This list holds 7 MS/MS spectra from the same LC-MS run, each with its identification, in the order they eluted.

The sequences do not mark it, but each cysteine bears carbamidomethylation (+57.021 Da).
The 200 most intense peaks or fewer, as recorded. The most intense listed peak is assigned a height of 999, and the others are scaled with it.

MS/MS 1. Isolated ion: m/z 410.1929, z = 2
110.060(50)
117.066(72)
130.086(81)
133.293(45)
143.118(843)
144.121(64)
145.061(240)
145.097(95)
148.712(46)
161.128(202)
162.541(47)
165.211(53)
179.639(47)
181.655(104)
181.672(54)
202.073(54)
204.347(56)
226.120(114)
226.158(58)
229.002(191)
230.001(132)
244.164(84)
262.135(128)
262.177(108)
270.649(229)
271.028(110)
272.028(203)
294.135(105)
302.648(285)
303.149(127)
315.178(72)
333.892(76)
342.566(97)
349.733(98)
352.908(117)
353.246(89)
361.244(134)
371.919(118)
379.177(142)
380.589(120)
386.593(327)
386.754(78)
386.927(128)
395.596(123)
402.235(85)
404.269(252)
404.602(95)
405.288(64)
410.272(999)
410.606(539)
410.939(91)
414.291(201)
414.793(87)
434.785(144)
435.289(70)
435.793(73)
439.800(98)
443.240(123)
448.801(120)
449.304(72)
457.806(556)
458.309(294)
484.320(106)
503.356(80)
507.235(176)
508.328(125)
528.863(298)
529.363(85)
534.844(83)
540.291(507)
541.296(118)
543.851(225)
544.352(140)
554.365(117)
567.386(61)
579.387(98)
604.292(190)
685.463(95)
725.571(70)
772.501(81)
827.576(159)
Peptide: SGAPQGM(+15.99)R 0.90
Fragment ions:
540.291 y5-CH4SO
302.648 y5^2
145.061 b2
270.649 y5-CH4SO^2
604.292 y5
507.235 y4
379.177 y3
303.149 y5^2 iso1
443.240 y4-CH4SO
541.296 y5-CH4SO iso1
294.135 y5-NH3^2
117.066 a2
315.178 y3-CH4SO

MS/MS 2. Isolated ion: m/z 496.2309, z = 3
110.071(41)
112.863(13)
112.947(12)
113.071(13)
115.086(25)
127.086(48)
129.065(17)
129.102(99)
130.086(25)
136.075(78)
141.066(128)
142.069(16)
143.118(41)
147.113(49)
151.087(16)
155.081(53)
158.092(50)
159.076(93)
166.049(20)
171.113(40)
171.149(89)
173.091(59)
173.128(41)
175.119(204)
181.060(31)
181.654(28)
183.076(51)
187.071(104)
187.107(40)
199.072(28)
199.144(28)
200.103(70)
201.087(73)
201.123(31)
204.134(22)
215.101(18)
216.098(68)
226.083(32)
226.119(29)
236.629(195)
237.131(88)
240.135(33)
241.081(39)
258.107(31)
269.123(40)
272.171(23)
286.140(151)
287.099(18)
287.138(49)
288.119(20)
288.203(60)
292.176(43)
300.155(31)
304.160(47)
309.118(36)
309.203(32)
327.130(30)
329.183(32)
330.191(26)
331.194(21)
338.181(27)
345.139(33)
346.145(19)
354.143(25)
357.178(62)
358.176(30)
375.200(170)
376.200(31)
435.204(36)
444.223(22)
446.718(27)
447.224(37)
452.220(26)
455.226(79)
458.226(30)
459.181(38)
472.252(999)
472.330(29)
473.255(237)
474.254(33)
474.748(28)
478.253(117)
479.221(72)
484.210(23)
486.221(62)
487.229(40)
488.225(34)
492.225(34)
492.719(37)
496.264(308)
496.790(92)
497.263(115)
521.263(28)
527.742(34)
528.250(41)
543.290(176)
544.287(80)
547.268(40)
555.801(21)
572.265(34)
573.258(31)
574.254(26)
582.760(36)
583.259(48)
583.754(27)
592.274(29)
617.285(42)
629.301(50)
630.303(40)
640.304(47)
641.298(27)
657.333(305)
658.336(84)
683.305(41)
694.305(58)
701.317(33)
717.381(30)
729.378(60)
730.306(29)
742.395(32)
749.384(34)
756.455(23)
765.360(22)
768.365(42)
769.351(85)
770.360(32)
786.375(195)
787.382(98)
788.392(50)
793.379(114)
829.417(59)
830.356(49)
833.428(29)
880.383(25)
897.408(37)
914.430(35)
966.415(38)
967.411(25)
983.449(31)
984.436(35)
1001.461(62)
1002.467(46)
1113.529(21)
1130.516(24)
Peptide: ADVAESQENAPAER 0.99
Fragment ions:
472.252 y4
657.333 y6
473.255 y4 iso1
175.119 y1
236.629 y4^2
786.375 y7
543.290 y5
375.200 y3
286.140 b3
187.071 b2
787.382 y7 iso1
159.076 a2
237.131 y4^2 iso1
769.351 y7-NH3
658.336 y6 iso1
455.226 y4-NH3
201.087 AE internal
216.098 SQ internal
486.221 b5
357.178 b4
1001.461 y9
173.091 AE-CO internal
183.076 AE-H2O internal
788.392 y7 iso2
158.092 y1-NH3
287.138 y2-NH3
830.356 b8
304.160 y2
640.304 y6-NH3
1002.467 y9 iso1
768.365 y7-H2O
143.118 VA-CO internal
683.305 b7-H2O
487.229 b5 iso1
187.107 DV-CO internal
171.113 VA internal
459.181 SQEN internal
897.408 y8-NH3
492.719 y9-NH3^2
984.436 y9-NH3
914.430 y8
492.225 y9-H2O^2
345.139 ESQ internal
240.135 APA internal
474.254 y4 iso2
701.317 b7
770.360 y7-NH3 iso1
329.183 a4
573.258 b6
983.449 y9-H2O
300.155 VAE internal
258.107 QE internal
327.130 ESQ-H2O internal
358.176 y3-NH3
458.226 a5
592.274 y11-H2O^2
1130.516 y10
288.119 AES internal
215.101 DV internal

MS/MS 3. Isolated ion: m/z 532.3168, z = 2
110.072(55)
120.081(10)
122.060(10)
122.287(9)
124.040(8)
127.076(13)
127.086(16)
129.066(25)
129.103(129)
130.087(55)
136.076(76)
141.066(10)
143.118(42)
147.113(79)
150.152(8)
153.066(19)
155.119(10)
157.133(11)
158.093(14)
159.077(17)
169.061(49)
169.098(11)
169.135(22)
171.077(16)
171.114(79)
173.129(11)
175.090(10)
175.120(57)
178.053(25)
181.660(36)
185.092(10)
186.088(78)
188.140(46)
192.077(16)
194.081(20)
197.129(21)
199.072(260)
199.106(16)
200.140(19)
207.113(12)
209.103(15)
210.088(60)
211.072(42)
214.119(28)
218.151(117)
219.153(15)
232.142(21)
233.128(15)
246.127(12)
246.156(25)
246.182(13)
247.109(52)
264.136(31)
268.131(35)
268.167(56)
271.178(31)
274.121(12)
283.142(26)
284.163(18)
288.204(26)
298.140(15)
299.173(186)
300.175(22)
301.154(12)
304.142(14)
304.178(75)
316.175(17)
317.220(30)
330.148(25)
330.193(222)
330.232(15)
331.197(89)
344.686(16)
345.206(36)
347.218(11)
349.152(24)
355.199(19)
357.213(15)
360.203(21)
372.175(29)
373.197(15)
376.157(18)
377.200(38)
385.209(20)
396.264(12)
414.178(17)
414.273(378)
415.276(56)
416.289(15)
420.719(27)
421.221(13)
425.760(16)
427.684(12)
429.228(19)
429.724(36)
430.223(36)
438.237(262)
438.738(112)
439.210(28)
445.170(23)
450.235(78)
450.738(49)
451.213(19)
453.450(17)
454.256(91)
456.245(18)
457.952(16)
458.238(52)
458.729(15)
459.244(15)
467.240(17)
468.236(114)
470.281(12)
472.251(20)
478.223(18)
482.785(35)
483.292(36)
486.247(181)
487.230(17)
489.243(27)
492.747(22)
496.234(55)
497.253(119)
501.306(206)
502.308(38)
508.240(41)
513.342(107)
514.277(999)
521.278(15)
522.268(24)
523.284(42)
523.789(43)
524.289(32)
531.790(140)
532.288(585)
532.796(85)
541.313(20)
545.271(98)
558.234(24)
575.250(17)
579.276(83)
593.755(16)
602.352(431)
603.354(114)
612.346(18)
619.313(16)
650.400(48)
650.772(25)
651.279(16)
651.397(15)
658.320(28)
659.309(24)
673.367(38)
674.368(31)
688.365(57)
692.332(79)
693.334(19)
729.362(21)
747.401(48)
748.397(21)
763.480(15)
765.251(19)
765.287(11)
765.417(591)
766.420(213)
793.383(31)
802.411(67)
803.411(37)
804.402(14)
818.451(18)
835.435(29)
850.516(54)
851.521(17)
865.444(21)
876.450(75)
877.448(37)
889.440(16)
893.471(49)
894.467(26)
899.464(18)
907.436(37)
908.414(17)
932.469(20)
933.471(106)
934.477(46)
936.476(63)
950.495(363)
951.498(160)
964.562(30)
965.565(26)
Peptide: VNSIHPGLVK 0.90
Fragment ions:
129.103 y1-H2O
513.342 y5
147.113 y1
110.072 immonium H
130.087 y1-NH3
850.516 y8
650.400 y6
483.292 y9^2 iso1
482.785 y9^2
964.562 y9
214.119 b2
965.565 y9 iso1
283.142 b3-H2O
818.451 b8
851.521 y8 iso1
425.760 y8^2
416.289 y4
763.480 y7
651.397 y6 iso1
246.182 y2
301.154 b3

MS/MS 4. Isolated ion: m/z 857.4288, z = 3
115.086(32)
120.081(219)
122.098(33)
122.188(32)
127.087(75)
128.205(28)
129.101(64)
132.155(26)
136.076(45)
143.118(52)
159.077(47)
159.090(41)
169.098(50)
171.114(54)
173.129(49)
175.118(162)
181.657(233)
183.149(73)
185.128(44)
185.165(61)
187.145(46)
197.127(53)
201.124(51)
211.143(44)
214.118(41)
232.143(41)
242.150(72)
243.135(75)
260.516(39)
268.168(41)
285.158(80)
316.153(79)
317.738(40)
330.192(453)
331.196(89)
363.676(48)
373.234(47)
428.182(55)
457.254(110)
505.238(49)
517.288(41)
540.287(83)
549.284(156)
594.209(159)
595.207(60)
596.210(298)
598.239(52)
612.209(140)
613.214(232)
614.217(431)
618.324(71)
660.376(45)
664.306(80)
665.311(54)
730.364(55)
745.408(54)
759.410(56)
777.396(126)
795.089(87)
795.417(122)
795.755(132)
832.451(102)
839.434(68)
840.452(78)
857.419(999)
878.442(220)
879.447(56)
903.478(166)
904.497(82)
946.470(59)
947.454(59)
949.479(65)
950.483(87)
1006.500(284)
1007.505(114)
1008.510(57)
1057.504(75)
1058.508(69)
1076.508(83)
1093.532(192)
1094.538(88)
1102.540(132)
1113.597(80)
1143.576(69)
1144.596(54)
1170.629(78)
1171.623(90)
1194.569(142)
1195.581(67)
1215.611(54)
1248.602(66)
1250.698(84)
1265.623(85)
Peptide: ESTGASTLQAFLVATSGATIDGSVMR 0.90
Fragment ions:
1006.500 y10
878.442 y8
120.081 immonium F
1093.532 b11
903.478 y18-H2O^2
175.118 y1
549.284 y5
1194.569 y12
777.396 y7
1007.505 y10 iso1
1094.538 b11 iso1
1265.623 y13
1076.508 b11-NH3
664.306 y6
839.434 y17-H2O^2
1195.581 y12 iso1
1248.602 y13-NH3
949.479 y9
1008.510 y10 iso2
879.447 y8 iso1
428.182 b5-H2O
665.311 y6 iso1

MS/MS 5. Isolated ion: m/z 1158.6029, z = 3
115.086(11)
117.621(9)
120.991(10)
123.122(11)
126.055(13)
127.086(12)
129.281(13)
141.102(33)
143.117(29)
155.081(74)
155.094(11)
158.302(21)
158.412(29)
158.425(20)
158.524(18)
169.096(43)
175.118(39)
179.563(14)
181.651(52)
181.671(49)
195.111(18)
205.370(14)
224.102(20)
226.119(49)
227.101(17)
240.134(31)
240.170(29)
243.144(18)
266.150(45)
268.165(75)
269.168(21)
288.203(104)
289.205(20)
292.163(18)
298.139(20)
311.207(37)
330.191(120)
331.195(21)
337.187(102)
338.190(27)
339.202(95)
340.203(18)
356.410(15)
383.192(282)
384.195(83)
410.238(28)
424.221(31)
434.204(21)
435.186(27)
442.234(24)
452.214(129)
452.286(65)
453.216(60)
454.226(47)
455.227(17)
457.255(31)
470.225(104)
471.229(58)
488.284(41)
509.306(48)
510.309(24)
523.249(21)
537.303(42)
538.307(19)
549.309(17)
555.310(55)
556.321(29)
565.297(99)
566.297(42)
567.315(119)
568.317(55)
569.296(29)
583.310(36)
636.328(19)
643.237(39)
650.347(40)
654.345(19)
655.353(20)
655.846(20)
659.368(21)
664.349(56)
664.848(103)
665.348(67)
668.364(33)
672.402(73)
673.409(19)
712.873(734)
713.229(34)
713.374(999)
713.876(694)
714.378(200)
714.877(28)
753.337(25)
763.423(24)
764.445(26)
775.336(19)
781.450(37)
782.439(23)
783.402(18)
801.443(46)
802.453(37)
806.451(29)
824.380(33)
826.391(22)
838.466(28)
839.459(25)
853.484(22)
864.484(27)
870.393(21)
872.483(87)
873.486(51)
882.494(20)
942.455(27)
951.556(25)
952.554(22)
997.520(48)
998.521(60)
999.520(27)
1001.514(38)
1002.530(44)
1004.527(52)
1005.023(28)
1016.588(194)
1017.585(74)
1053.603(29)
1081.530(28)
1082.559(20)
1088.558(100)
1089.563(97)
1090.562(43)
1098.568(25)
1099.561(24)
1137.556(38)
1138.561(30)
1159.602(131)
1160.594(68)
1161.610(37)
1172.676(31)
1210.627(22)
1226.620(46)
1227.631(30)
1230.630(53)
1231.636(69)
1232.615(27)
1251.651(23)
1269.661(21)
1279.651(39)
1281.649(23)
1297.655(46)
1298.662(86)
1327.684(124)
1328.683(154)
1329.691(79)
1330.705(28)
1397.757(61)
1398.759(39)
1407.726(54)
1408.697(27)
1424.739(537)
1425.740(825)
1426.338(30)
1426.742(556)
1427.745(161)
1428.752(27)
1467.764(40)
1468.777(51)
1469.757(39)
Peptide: AVPAGILDTLTDTGAAPGLDSLPPAASEAEALAELR 0.90
Fragment ions:
713.374 y14^2 iso1
1425.740 y14 iso1
712.873 y14^2
713.876 y14^2 iso2
1426.742 y14 iso2
1424.739 y14
383.192 PGLD internal
714.378 y14^2 iso3
1427.745 y14 iso3
1328.683 y13 iso1
1327.684 y13
567.315 PAGILD internal
470.225 PGLDS internal
288.203 y2
337.187 PPAA internal
1088.558 y10
1089.563 y10 iso1
339.202 b4
872.483 y8
384.195 PGLD internal iso1
1329.691 y13 iso2
268.165 b3
672.402 y6
1231.636 y12 iso1
452.286 PAGIL internal
471.229 PGLDS internal iso1
664.349 y13^2
568.317 PAGILD internal iso1
1230.630 y12
873.486 y8 iso1
1468.777 b16 iso1
226.119 PAG internal
509.306 b6
801.443 y7
266.150 PPA internal
1090.562 y10 iso2
488.284 y4
1467.764 b16
175.118 y1
311.207 a4
802.453 y7 iso1
583.310 PGLDSL internal
240.134 AAP internal
424.221 PPAAS internal
240.170 a3
143.117 a2
1330.705 y13 iso3
838.466 b9
338.190 PPAA internal iso1
951.556 b10
510.309 b6 iso1
952.554 b10 iso1
269.168 b3 iso1
289.205 y2 iso1
673.409 y6 iso1
340.203 b4 iso1

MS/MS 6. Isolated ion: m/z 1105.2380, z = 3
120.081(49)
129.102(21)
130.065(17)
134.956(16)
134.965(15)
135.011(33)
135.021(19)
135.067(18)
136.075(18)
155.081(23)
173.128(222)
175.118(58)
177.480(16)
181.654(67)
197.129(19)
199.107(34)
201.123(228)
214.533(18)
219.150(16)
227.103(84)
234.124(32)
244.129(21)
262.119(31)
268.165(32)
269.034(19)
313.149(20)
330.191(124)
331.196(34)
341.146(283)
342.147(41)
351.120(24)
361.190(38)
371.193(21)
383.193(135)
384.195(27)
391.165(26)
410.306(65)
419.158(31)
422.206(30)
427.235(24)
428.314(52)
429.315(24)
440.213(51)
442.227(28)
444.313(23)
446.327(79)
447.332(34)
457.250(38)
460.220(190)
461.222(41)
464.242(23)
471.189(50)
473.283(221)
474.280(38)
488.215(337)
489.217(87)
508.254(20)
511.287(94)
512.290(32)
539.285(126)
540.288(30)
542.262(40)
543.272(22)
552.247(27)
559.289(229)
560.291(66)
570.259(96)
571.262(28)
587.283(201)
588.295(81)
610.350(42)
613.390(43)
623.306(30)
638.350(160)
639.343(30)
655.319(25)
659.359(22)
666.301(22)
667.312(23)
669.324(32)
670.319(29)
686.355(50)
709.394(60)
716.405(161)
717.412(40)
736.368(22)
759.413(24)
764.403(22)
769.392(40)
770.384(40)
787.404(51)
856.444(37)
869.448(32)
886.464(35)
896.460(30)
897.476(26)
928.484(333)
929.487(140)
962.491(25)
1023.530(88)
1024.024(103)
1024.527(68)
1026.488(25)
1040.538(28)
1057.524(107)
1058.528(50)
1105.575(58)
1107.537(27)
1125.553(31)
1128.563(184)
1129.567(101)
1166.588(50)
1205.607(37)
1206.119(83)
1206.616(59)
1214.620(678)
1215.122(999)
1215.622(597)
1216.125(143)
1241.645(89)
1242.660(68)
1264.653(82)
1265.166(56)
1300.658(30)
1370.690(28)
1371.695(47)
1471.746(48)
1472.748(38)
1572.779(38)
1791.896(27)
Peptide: TVVPENFVPGLDGVVAFTTEIAEPDKDGGALR 0.90
Fragment ions:
1215.122 y24^2 iso1
1214.620 y24^2
1215.622 y24^2 iso2
488.215 PENF internal
928.484 y9
341.146 PEN internal
201.123 b2
173.128 a2
473.283 y5
587.283 PENFV internal
1128.563 y11
716.405 y7
1216.125 y24^2 iso3
929.487 y9 iso1
383.193 PGLD internal
539.285 PGLDGV internal
1057.524 y10
1024.024 y20^2 iso1
1129.567 y11 iso1
1241.645 y12
1023.530 y20^2
489.217 PENF internal iso1
227.103 PE internal
1206.119 y24-H2O^2 iso1
1024.527 y20^2 iso2
1206.616 y24-H2O^2 iso2
175.118 y1
440.213 VPEN internal
787.404 b7
1058.528 y10 iso1
120.081 immonium F
1471.746 y14
1371.695 y13 iso1
342.147 PEN internal iso1
717.412 y7 iso1
769.392 b7-H2O
1572.779 y15
1472.748 y14 iso1
361.190 NFV internal
1205.607 y24-H2O^2
886.464 b8
199.107 PE-CO internal
268.165 PGL internal
869.448 b8-NH3
234.124 NF-CO internal
262.119 NF internal
623.306 b6-NH3
540.288 PGLDGV internal iso1
1040.538 b10
1370.690 y13
384.195 PGLD internal iso1
155.081 PG internal
736.368 y14^2
371.193 DGVV internal
244.129 DK internal
197.129 VP internal

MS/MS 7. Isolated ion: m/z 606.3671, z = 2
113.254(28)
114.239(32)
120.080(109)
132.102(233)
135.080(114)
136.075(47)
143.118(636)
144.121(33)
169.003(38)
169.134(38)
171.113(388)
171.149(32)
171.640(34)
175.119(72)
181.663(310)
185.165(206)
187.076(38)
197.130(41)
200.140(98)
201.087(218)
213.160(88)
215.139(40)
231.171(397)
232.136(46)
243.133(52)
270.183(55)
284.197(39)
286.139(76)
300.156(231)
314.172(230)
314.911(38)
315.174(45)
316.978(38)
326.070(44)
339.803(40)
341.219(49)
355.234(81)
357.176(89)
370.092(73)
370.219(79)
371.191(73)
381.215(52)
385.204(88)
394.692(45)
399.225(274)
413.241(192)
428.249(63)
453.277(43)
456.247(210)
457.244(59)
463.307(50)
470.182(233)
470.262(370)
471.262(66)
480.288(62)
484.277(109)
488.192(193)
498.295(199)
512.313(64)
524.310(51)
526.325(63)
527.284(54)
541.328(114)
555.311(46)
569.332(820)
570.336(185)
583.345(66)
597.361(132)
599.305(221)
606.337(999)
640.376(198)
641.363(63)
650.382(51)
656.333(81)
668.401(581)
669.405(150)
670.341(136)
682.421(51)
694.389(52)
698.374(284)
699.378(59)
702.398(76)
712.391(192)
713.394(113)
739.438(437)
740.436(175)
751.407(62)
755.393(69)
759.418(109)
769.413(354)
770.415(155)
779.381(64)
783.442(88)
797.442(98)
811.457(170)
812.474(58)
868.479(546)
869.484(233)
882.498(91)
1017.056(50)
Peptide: AVVDALVAELVI 0.99
Fragment ions:
569.332 b6
143.118 a2
668.401 b7
868.479 b9
739.438 b8
231.171 y2
171.113 b2
399.225 VDAL internal
132.102 y1
869.484 b9 iso1
300.156 DAL internal
314.172 VVD internal
456.247 b5
413.241 LVAE internal
570.336 b6 iso1
740.436 b8 iso1
669.405 b7 iso1
597.361 prec-H2O^2
213.160 y2-H2O
385.204 b4
355.234 ALVA internal
286.139 VDA internal
428.249 a5
526.325 y5-H2O
270.183 b3
650.382 b7-H2O
315.174 VVD internal iso1
284.197 ALV internal
144.121 a2 iso1

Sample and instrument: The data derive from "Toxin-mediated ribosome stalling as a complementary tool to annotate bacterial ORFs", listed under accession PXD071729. Taxon: Mycobacterium tuberculosis H37Rv. Proteins were digested with trypsin. Which instrument? Orbitrap Eclipse.